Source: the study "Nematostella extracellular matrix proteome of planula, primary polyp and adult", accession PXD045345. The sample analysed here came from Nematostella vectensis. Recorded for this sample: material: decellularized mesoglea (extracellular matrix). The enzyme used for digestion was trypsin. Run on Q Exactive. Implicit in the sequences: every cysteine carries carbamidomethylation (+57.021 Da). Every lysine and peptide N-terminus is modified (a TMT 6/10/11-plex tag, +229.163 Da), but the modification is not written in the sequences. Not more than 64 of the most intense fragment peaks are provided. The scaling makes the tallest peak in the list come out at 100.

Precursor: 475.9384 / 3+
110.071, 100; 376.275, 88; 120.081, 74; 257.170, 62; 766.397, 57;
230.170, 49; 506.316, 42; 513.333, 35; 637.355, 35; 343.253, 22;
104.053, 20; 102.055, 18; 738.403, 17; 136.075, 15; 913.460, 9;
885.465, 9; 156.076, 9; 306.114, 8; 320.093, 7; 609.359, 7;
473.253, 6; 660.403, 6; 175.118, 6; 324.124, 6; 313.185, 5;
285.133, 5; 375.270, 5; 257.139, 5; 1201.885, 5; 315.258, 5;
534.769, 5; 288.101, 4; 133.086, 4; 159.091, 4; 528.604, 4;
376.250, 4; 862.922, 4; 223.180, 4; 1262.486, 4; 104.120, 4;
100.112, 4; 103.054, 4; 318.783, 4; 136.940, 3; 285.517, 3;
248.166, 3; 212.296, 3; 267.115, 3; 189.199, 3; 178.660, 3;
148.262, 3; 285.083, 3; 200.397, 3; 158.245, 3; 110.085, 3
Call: LYMEFHK (firm, 98%)
PTMs: only the fixed ones
Elemental formula: C62[13C]8H106N12[15N]2O15S
Theoretical neutral mass: 1424.7892 Da
Cleavages seen: 6 of 6
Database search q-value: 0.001
Organism: Nematostella vectensis
Residues the ladder does not order: none
Matched peaks:
ion	m/z
E immonium	102.055
M immonium	104.053
H immonium	110.071
F immonium	120.081
Y immonium	136.075
whole tag	230.170
internal-FH-CO	257.139
y2(2+)	257.170
internal-FH	285.133
a1	315.258
b1	343.253
y1	376.275
b2	506.316
y2	513.333
a3	609.359
b3	637.355
y3	660.403
a4	738.403
b4	766.397
a5	885.465
b5	913.460